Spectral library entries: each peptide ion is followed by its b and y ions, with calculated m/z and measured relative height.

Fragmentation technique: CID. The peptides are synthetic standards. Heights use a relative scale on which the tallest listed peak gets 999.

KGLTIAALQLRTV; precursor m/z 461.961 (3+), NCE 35
186.124 3 b2
219.134 138 y2
244.663 31 y4^2+
257.173 2 b5^2+
292.692 39 b6^2+
308.692 190 y5^2+
328.211 170 b7^2+
365.235 174 y6^2+
375.235 452 y3
384.753 874 b8^2+
400.255 16 b4
400.753 67 y7^2+
436.272 33 y8^2+
448.782 791 b9^2+
488.319 999 y4
492.814 3 y9^2+
505.324 257 b10^2+
513.340 80 b5
543.338 1 y10^2+
583.374 762 b11^2+
584.377 244 b6
616.378 755 y5
628.390 3 y12^2+
633.898 276 b12^2+
655.414 863 b7
729.462 42 y6
768.498 200 b8
800.499 15 y7
871.536 2 y8
896.556 92 b9

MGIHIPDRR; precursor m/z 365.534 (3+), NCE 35
166.114 136 y2^2+
175.119 27 y1
189.069 27 b2
220.110 1 b4^2+
272.154 46 y4^2+
276.652 3 b5^2+
302.153 16 b3
325.178 4 b6^2+
328.696 57 y5^2+
331.220 55 y2
397.225 183 y6^2+
439.212 20 b4
446.247 1 y3
453.767 129 y7^2+
460.742 27 b8^2+
482.278 999 y8^2+
543.300 23 y4
552.296 19 b5
649.349 1 b6
656.384 1 y5
764.376 34 b7

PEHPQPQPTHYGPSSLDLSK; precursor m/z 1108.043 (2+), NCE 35
347.229 58 y3
364.162 114 b3
461.214 6 b4
462.256 71 y4
575.275 40 b10^2+
575.340 40 y5
589.273 280 b5
602.304 6 y11^2+
662.372 45 y6
685.318 8 b12^2+
686.326 24 b6
701.354 46 y13^2+
749.404 18 y7
765.383 15 y14^2+
777.360 20 b14^2+
814.384 584 b7
820.876 20 b15^2+
846.457 158 y8
877.418 67 b16^2+
877.939 67 y16^2+
903.478 377 y9
911.437 38 b8
926.465 846 y17^2+
934.932 999 b17^2+
991.474 592 b18^2+
994.995 824 y18^2+
1012.485 67 b9
1034.990 324 b19^2+
1059.516 63 y19^2+
1066.542 352 y10
1149.544 246 b10
1203.600 135 y11
1304.648 32 y12
1312.607 396 b11
1369.628 169 b12
1401.701 483 y13
1529.759 10 y14
1553.713 15 b14
1626.812 630 y15
1640.745 16 b15
1753.829 88 b16
1754.871 46 y16
1851.924 359 y17
1868.856 137 b17
1981.940 6 b18

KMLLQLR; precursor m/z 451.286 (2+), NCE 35
175.119 52 y1
260.143 63 b2
265.176 2 y4^2+
288.203 41 y2
321.719 4 y5^2+
373.227 64 b3
387.239 25 y6^2+
416.262 152 y3
486.311 52 b4
529.346 287 y4
614.369 15 b5
642.430 833 y5
727.453 41 b6
773.470 999 y6

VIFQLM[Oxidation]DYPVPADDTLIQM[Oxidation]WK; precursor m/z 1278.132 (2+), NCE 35
480.228 32 y3
488.287 16 b4
601.371 32 b5
608.286 152 y4
618.800 12 y10^2+
667.326 21 y11^2+
721.370 77 y5
748.406 50 b6
765.387 21 y13^2+
834.454 57 y6
846.919 58 y14^2+
863.433 96 b7
904.432 1 y15^2+
935.502 51 y7
977.950 20 y16^2+
1026.496 345 b8
1034.492 32 y17^2+
1050.529 58 y8
1098.521 6 y18^2+
1123.549 27 b9
1165.556 84 y9
1172.055 62 y19^2+
1222.618 579 b10
1228.597 22 y20^2+
1236.593 40 y10
1319.670 4 b11
1333.646 999 y11
1390.708 42 b12
1432.714 23 y12
1505.734 15 b13
1529.767 498 y13
1620.761 16 b14
1692.830 80 y14
1721.809 11 b15
1807.857 47 y15
1834.893 14 b16
1947.977 48 b17
1954.892 21 y16

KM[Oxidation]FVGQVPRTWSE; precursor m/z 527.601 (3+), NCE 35
148.060 4 y1
212.107 2 b3^2+
235.092 47 y2
276.138 7 b2
290.152 1 b5^2+
339.664 9 y5^2+
354.181 42 b6^2+
388.190 320 y6^2+
403.715 343 b7^2+
421.172 10 y3
423.206 22 b3
437.725 46 y7^2+
452.241 13 b8^2+
522.219 16 y4
522.274 16 b4
530.265 1 y9^2+
530.292 1 b9^2+
579.296 10 b5
579.799 5 y10^2+
580.816 31 b10^2+
653.333 44 y11^2+
673.856 288 b11^2+
678.321 23 y5
707.354 146 b6
717.372 999 b12^2+
726.851 60 y12^2+
775.373 456 y6
806.423 128 b7
874.442 18 y7
903.476 2 b8
1160.625 1 b10
1305.659 1 y11

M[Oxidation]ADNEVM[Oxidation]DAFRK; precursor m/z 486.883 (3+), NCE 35
147.113 18 y1
152.111 2 y2^2+
219.080 57 b2
261.163 61 y4^2+
303.214 8 y2
318.677 37 y5^2+
334.107 24 b3
392.195 255 y6^2+
441.729 316 y7^2+
448.150 20 b4
506.250 30 y8^2+
521.319 31 y4
563.271 134 y9^2+
577.192 72 b5
620.785 999 y10^2+
636.346 65 y5
656.304 467 y11^2+
656.768 467 b11^2+
676.261 40 b6
783.382 42 y6
823.296 3 b7
882.450 7 y7
938.323 8 b8
1009.360 2 b9
1156.429 1 b10

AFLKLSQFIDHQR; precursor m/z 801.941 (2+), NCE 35
303.178 82 y2
332.197 82 b3
408.212 9 y6^2+
440.236 745 y3
460.292 50 b4
468.271 10 b8^2+
472.241 37 y7^2+
524.813 37 b9^2+
555.263 523 y4
572.299 94 y9^2+
573.376 321 b5
582.327 29 b10^2+
636.346 234 y10^2+
660.408 129 b6
668.347 235 y5
692.888 300 y11^2+
714.885 84 b12^2+
766.423 206 y12^2+
788.466 122 b7
815.416 278 y6
935.535 49 b8
943.474 189 y7
1030.506 999 y8
1048.619 124 b9
1143.591 619 y9
1163.646 544 b10
1271.686 76 y10
1300.705 126 b11
1384.770 19 y11
1428.763 112 b12

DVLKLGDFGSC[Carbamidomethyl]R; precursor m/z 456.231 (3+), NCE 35
168.078 1 y2^2+
175.119 6 y1
211.594 7 y3^2+
215.103 154 b2
228.644 3 b4^2+
240.105 23 y4^2+
285.186 1 b5^2+
313.639 33 y5^2+
313.697 33 b6^2+
328.187 17 b3
335.150 10 y2
371.153 18 y6^2+
371.211 18 b7^2+
422.182 30 y3
444.745 88 b8^2+
456.206 1 y8^2+
456.282 1 b4
473.256 9 b9^2+
479.203 73 y4
516.772 5 b10^2+
520.253 72 y9^2+
569.366 13 b5
576.795 999 y10^2+
596.787 2 b11^2+
626.271 14 y5
626.329 14 y11^2+
626.387 14 b6
741.298 34 y6
741.414 34 b7
798.320 3 y7
888.483 9 b8
911.404 1 y8
945.504 3 b9

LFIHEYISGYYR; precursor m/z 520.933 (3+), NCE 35
175.119 9 y1
251.126 33 y3^2+
256.155 1 b4^2+
261.160 70 b2
279.637 30 y4^2+
320.676 5 b5^2+
323.153 458 y5^2+
338.182 120 y2
374.244 6 b3
379.695 65 y6^2+
402.208 114 b6^2+
458.750 243 b7^2+
461.227 9 y7^2+
501.246 208 y3
502.266 194 b8^2+
511.303 42 b4
530.777 26 b9^2+
558.267 404 y4
594.278 13 y9^2+
612.308 21 b10^2+
640.345 11 b5
645.299 999 y5
650.820 557 y10^2+
693.840 4 b11^2+
724.354 108 y11^2+
758.383 54 y6
803.409 357 b6
916.493 224 b7
921.446 5 y7
1003.525 17 b8
1050.489 7 y8
1060.546 8 b9
1223.609 1 b10

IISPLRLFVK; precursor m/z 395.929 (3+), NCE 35
147.113 10 y1
227.175 479 b2
246.181 5 y2
314.207 46 b3
331.721 3 y5^2+
340.726 1 b6^2+
388.263 4 y6^2+
393.250 1 y3
411.260 1 b4
436.789 156 y7^2+
470.803 4 b8^2+
480.305 37 y8^2+
506.334 8 y4
520.337 17 b9^2+
536.847 999 y9^2+
662.435 1 y5
680.445 1 b6
775.519 1 y6
793.529 1 b7
872.572 1 y7
940.598 1 b8

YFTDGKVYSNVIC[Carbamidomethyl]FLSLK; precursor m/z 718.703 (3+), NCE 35
260.197 12 y2
304.194 2 y5^2+
311.139 103 b2
347.229 150 y3
384.210 41 y6^2+
406.203 2 b7^2+
412.187 29 b3
440.752 162 y7^2+
460.313 39 y4
487.735 5 b8^2+
490.286 21 y8^2+
527.214 27 b4
531.251 14 b9^2+
547.307 26 y9^2+
584.235 14 b5
588.272 121 b10^2+
590.823 17 y10^2+
607.381 105 y5
637.806 194 b11^2+
672.355 21 y11^2+
694.348 134 b12^2+
712.330 4 b6
767.412 453 y6
774.364 53 b13^2+
785.937 10 y13^2+
811.398 31 b7
814.447 49 y14^2+
847.898 40 b14^2+
871.961 112 y15^2+
880.496 678 y7
904.440 158 b15^2+
922.485 999 y16^2+
947.956 30 b16^2+
974.462 30 b8
979.565 50 y8
996.019 72 y17^2+
1004.498 16 b17^2+
1061.494 21 b9
1093.607 21 y9
1175.537 41 b10
1180.639 16 y10
1274.605 76 b11
1343.703 3 y11
1387.689 12 b12
1442.771 2 y12
1547.720 1 b13
1570.866 1 y13
1627.888 1 y14

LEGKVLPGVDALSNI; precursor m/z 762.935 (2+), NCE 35
243.134 5 b2
246.145 12 y2
300.155 8 b3
333.177 37 y3
369.231 21 b7^2+
428.250 31 b4
446.261 15 y4
447.276 3 b9^2+
504.790 4 b10^2+
517.298 19 y5
527.319 92 b5
540.308 20 b11^2+
596.850 37 b12^2+
613.361 6 y12^2+
632.325 99 y6
640.366 852 b13^2+
640.403 852 b6
697.388 169 b14^2+
706.393 16 y14^2+
731.393 11 y7
737.456 44 b7
788.415 12 y8
794.477 8 b8
885.468 999 y9
893.545 252 b9
998.552 95 y10
1008.572 59 b10
1079.609 49 b11
1097.620 15 y11
1192.694 128 b12
1225.715 4 y12
1279.726 60 b13
1282.737 25 y13
1393.769 1 b14
1411.779 1 y14

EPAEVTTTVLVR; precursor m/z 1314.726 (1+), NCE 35
486.340 5 y4
526.251 2 b5
587.388 8 y5
627.298 3 b6
688.435 6 y6
728.346 4 b7
789.483 10 y7
888.551 141 y8
928.462 9 b9
1017.594 15 y9
1041.546 13 b10
1088.631 107 y10
1140.615 6 b11
1185.684 999 y11